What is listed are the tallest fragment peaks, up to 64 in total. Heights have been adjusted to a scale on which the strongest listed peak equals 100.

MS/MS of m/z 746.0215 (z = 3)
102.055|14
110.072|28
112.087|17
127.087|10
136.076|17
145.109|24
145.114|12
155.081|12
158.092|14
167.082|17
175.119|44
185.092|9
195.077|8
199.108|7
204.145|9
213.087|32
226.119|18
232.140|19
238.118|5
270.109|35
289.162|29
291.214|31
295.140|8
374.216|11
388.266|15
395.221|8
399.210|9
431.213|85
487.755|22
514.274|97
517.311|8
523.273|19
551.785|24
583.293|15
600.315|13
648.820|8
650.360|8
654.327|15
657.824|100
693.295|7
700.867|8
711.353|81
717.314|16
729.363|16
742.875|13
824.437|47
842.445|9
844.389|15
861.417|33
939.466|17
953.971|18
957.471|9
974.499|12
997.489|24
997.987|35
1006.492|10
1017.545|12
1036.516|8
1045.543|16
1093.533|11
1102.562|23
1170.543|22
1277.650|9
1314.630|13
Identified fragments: y1 +R at 175.119 | y3 +GG at 289.162 | y5 +PQ at 514.274 | b1 +(itraq4)-S at 232.140 | b3 +AA at 374.216 | b7 at 861.417 | b7++ at 431.213 | b8 +L at 974.499 | b8++ at 487.755 | b9 +A at 1045.543 | b9++ at 523.273 | b10 +G at 1102.562 | b10++ at 551.785 | b11++ +P at 600.315 | b12 +D at 1314.630 | b12++ at 657.824 | b14++ +IG at 742.875 | y1-NH3 at 158.092 | y4-H2O at 399.210 | y6-H3PO4 at 583.293 | y7-H3PO4 at 654.327 | y8-H3PO4 at 711.353 | y9-H3PO4 at 824.437 | y10-H3PO4 at 939.466 | y11-H3PO4 at 1036.516 | y12-H3PO4 at 1093.533 | y14-H3PO4 at 1277.650 | b6-NH3 at 729.363 | b7-NH3 at 844.389 | b8-NH3 at 957.471 | b12-H2O++ at 648.820 | b19-H3PO4++ at 953.971 | a1 at 204.145 | a9 at 1017.545 | int GP-CO at 127.087 | int GP at 155.081 | int PD-CO at 185.092 | int PD at 213.087 | int PQ at 226.119 | int GPD at 270.109 | imm. E at 102.055 | imm. R-NH3 at 112.087 | tag ion at 145.109
Top hit: (itraq4)-SAASREDLAGPDIGAS(ph)PQGGR (99%)
Chemical formula: C85[13C]3H147N29[15N]O36P
Error: +1.1 ppm
Intensity explained: 78%
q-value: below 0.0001
From protein: Ras-specific guanine nucleotide-releasing factor RalGPS2 (Ralgps2, Q9ERD6)
Protein's organism: Mus musculus

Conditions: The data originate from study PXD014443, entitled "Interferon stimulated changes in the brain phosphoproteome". The analysed material came from Mus musculus. Conditions of this sample: material: primary astrocytes; extract: singly phosphorylated peptides; fraction: 2. The peptides result from digestion with trypsin. Acquisition was done on Q Exactive.